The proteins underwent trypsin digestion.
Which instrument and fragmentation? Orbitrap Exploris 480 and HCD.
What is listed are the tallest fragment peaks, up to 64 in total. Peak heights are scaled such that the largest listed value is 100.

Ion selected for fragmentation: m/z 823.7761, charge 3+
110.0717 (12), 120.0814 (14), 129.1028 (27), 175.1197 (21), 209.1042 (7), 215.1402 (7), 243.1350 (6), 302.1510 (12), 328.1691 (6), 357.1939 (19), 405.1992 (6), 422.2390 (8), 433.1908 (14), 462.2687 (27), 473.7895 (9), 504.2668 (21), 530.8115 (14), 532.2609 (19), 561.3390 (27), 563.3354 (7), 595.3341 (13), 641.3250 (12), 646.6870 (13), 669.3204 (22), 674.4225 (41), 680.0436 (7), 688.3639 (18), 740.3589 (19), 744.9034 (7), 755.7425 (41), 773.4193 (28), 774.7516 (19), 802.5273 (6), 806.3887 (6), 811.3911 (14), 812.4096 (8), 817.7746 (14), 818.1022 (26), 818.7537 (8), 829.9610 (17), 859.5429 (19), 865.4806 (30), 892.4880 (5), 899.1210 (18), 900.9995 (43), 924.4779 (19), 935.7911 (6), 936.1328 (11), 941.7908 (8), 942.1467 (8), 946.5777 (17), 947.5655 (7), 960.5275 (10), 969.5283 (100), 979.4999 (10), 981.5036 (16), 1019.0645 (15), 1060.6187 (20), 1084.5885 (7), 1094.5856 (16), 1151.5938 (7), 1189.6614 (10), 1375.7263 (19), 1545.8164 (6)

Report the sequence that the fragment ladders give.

Precursor m/z 823.7761 at 3+ works out to 2468.306 Da neutral mass.

y series, read from the C-terminus, starting from water plus a proton (19.018):
y1 175.1197: +156.1019 = R
y ion 462.2687: +287.1490 = possibly M + R
y ion 561.3390: +99.0703 = V
y ion 674.4225: +113.0835 = L/I
y ion 802.5273: +128.1048 = K
y ion 859.5429: +57.0156 = G
y ion 946.5777: +87.0348 = S
y ion 1060.6187: +114.0410 = N
y ion 1189.6614: +129.0427 = E
y ion 1375.7263: +186.0649 = possibly W, or A + D, or E + G
y ion 1545.8164: +170.0901 = possibly A + V, or G + L/I
Spacing between the final y ion and MH+: 923.50 = a gap that this step does not resolve

Stepping through the b ions from the N-terminus, beginning from a proton (1.007):
b ion 302.1510: +301.1437 = a gap that this step does not resolve
b ion 433.1908: +131.0398 = M
b ion 532.2609: +99.0701 = V
b ion 669.3204: +137.0595 = H
b ion 740.3589: +71.0385 = A
b ion 811.3911: +71.0322 = A
b ion 924.4779: +113.0868 = L/I
b ion 981.5036: +57.0257 = G
b ion 1094.5856: +113.0820 = L/I

These steps get as far as [301.1437 Da]MVHAALGL[186.0649 Da]ENSGKLV[287.1490 Da]R, leaving the gaps open. L stands for leucine or isoleucine, which have the same mass.

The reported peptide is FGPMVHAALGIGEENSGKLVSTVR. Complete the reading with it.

301.1437: FGP, 301.143 by calculation
186.0649: GE, 186.064 by calculation
287.1490: STV, 287.148 by calculation
Peptide mass: 2468.285 Da (calculated).

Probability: 99%
Annotation:
110.0717 imm. H
120.0814 imm. F
175.1197 y1
209.1042 HA internal
302.1510 b3
328.1691 PMV internal
405.1992 a4
433.1908 b4
462.2687 y4
473.7895 y9^2
504.2668 a5
530.8115 y10^2
532.2609 b5
561.3390 y5
595.3341 y11^2
641.3250 a6
669.3204 b6
674.4225 y6
688.3639 y13^2
740.3589 b7
744.9034 y14^2
755.7425 y22^3
773.4193 y15^2
774.7516 y23^3
802.5273 y7
811.3911 b8
817.7746 prec-18^3
818.1022 prec-17^3
829.9610 y16^2
859.5429 y8
865.4806 y17^2
892.4880 y18-17^2
900.9995 y18^2
924.4779 b9
946.5777 y9
960.5275 y19-18^2
969.5283 y19^2
981.5036 b10
1019.0645 y20^2
1060.6187 y10
1084.5885 y21^2
1094.5856 b11
1189.6614 y11
1375.7263 y13
1545.8164 y15